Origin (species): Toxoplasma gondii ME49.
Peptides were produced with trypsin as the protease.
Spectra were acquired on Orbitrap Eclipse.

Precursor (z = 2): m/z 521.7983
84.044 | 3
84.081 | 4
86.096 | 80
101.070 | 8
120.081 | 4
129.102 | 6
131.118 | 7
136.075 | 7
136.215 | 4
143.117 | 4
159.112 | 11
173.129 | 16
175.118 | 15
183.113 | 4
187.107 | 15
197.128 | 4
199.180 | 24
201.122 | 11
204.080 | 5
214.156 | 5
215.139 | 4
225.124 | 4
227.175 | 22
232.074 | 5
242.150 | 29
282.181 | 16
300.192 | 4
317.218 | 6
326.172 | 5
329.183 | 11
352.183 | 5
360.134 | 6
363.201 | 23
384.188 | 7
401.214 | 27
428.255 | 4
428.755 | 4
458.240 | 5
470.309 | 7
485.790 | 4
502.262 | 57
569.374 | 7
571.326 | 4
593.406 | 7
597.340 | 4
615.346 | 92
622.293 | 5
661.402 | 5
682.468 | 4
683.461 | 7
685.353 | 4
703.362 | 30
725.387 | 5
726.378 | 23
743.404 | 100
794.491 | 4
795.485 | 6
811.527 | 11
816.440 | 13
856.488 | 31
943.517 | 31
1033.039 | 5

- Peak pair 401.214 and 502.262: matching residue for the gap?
  The spacing comes out at 101.048. That corresponds to threonine (T), residue mass 101.048.

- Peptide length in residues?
  Number of residues: 9.

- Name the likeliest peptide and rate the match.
  VSIQITPER (99%)

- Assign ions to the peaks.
  175.118 -> y1 | 401.214 -> y3 | 502.262 -> y4 | 615.346 -> y5 | 743.404 -> y6 | 856.488 -> y7 | 943.517 -> y8 | 187.107 -> b2 | 300.192 -> b3 | 428.255 -> b4 | 384.188 -> y3-NH3 | 597.340 -> y5-H2O | 725.387 -> y6-H2O | 726.378 -> y6-NH3 | 363.201 -> y6-H2O^2 | 282.181 -> b3-H2O | 159.112 -> a2 | 173.129 -> int(SI-CO) | 183.113 -> int(SI-H2O) | 197.128 -> int(IT-H2O) | 201.122 -> int(SI) | 214.156 -> int(IQ-CO) | 215.139 -> int(IT) | 242.150 -> int(IQ) | 329.183 -> int(SIQ) | 84.044 -> immonium E-H2O | 86.096 -> immonium L/I | 101.070 -> immonium Q

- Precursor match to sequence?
  Using the theoretical m/z of 521.7982, one obtains an error of +0.2 ppm.

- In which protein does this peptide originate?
  Inner membrane complex protein 18 (TGME49_295360, A0A125YNR8), residues 100 to 108.

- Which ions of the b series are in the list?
  b2, b3 and b4.

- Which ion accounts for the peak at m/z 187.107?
  You are looking at b2 at m/z 187.107, which corresponds to the first 2 residues (VS), charge 1+.